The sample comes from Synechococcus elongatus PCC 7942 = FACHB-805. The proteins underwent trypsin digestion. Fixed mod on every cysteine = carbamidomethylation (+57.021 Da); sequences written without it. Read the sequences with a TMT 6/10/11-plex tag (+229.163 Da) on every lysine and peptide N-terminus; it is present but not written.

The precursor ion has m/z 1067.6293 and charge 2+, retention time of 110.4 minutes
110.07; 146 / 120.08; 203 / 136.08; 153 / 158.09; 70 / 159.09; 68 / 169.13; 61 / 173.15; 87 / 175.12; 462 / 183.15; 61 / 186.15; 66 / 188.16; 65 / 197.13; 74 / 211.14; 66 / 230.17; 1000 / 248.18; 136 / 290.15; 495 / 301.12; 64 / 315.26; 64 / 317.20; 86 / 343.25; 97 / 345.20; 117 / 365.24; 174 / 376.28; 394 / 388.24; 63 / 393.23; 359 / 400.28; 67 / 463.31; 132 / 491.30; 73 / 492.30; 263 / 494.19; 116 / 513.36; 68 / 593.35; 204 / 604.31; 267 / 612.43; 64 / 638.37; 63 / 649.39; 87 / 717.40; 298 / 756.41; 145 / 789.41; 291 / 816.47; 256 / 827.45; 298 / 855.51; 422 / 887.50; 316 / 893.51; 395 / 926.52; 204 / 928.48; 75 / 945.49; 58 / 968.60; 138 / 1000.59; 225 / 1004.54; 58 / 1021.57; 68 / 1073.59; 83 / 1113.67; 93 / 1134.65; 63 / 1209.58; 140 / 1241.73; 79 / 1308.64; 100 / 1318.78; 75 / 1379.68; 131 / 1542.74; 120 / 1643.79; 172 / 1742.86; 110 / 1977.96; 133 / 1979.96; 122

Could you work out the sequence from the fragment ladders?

Precursor neutral mass is 2133.244 Da (m/z 1067.6293, charge state 2+).

With water plus a proton (19.018) as the starting point, the y ladder from the C-terminus reads:
y1 376.28: +357.26 = K(+229.16)
y2 463.31: +87.03 = S
y3 649.39: +186.08 = W
y5 893.51: +244.12 = possibly F + P, or L/I + M
y6 1021.57: +128.06 = Q
y7 1134.65: +113.08 = L/I
y9 1318.78: +184.13 = possibly A + L/I
MH+ exceeds the last y ion by 815.47, corresponding to a gap of unknown composition

b series, reading in from the N-terminus, initial value a proton (1.007):
b1 317.20: +316.19 = S with the terminal +229.16
b2 388.24: +71.04 = A
b4 604.31: +216.07 = possibly D + T, or E + S
b5 717.40: +113.09 = L/I
b6 816.47: +99.07 = V
b7 887.50: +71.03 = A
b8 1000.59: +113.09 = L/I
b9 1113.67: +113.08 = L/I
b10 1241.73: +128.06 = Q

That gives SA<gap 216.07>LVALLQ<gap 244.12>WSK; these steps do not settle the rest. L stands for leucine or isoleucine, which have the same mass.

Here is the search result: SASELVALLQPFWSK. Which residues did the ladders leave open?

The gap of 216.07 is SE, calculated 216.075.
The gap of 244.12 is PF, calculated 244.121.
Calculated mass 2133.224 Da; observed 2133.244 Da.

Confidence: 0.90
Peaks accounted for:
ion	m/z
tag ion	230.17
y5+	893.51
y1+	376.28
b7+	887.50
b5+	717.40
b4+	604.31
b6+	816.47
b8+	1000.59
F immonium	120.08
y2+	463.31
b9+	1113.67
y3+	649.39
b1+	317.20
b10+	1241.73
y9+	1318.78
y6+	1021.57
W immonium	159.09
y7+	1134.65
b2+	388.24
y6-NH3+	1004.54